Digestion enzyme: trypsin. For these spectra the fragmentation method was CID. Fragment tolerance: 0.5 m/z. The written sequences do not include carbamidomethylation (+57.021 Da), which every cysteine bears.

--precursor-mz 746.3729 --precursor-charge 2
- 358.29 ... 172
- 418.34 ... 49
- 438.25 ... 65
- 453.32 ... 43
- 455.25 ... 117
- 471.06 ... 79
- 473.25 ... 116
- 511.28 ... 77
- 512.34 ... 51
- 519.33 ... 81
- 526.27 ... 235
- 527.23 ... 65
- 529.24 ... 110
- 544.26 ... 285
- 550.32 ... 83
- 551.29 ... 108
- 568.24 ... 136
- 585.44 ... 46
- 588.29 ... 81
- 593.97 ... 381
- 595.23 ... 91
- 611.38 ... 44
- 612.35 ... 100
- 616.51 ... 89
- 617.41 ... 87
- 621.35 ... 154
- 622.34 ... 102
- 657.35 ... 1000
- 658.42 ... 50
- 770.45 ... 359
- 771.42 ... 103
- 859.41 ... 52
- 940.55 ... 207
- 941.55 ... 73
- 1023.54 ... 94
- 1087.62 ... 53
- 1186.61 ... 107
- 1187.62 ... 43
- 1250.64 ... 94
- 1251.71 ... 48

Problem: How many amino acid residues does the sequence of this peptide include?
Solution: Number of residues: 13.

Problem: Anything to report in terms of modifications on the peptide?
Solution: Yes; oxidation on M4.

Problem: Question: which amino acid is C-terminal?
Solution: R, that is, arginine.

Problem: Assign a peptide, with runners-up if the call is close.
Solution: IQYM[Oxidation]GIHNTSVGR [0.99]

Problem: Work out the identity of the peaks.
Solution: 418.34 y4, 471.06 y9^2, 519.33 y5, 544.26 y10^2, 770.45 y7, 771.42 y7+i, 859.41 b7, 940.55 y9, 941.55 y9+i, 1087.62 y10, 1250.64 y11, 1251.71 y11+i

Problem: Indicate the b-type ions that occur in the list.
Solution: b7.

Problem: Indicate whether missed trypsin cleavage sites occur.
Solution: No, none.

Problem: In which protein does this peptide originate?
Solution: Thioredoxin peroxidase (AZI86_04520, A0A150WQ50, Bdellovibrio bacteriovorus), residues 132 to 144; it is shared, with other genes numbering 1.